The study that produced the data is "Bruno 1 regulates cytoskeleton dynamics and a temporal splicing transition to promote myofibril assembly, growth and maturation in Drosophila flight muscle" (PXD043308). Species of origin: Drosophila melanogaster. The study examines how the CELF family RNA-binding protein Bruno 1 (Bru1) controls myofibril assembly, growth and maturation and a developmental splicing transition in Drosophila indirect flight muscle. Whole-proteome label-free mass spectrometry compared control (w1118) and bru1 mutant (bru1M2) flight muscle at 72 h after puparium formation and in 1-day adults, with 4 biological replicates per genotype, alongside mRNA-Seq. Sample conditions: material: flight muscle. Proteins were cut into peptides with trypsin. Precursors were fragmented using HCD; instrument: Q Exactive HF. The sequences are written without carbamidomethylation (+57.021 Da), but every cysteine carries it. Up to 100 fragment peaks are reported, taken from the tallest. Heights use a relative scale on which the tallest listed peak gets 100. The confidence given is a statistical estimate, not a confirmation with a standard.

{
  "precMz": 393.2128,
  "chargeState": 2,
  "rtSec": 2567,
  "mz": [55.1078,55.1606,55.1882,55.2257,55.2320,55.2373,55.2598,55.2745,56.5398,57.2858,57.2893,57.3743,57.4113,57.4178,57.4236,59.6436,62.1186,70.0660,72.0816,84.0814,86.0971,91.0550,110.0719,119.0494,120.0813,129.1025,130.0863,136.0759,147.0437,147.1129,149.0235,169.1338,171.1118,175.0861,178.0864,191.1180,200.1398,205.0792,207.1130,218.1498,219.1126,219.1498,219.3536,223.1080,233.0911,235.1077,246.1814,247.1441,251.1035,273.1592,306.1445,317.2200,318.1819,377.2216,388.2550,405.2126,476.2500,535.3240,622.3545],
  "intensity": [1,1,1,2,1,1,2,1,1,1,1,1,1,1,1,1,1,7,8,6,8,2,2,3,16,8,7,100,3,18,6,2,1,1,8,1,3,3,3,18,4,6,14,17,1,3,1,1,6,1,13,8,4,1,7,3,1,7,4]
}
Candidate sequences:
1. YSFAVAK, 99%
Calculated mass: 784.4119 Da | Precursor error: -1.1 ppm | Bonds covered: 6 of 6 | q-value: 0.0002 | Protein match: Bent, isoform F (bt, D1YSG0) | Taxon: Drosophila melanogaster | Neutral mass: 784.411 Da
Annotation: 147.1129 -> y1, 218.1498 -> y2, 317.2200 -> y3, 388.2550 -> y4, 535.3240 -> y5, 622.3545 -> y6, 251.1035 -> b2, 129.1025 -> y1-H2O, 130.0863 -> y1-NH3, 200.1398 -> y2-H2O, 233.0911 -> b2-H2O, 223.1080 -> a2, 171.1118 -> internal AV, 191.1180 -> internal FA-CO, 207.1130 -> internal SF-CO, 219.1126 -> internal FA, 235.1077 -> internal SF, 306.1445 -> internal SFA, 318.1819 -> internal FAV, 405.2126 -> internal SFAV, 72.0816 -> imm(V), 84.0814 -> imm(K-NH3), 120.0813 -> imm(F), 136.0759 -> imm(Y)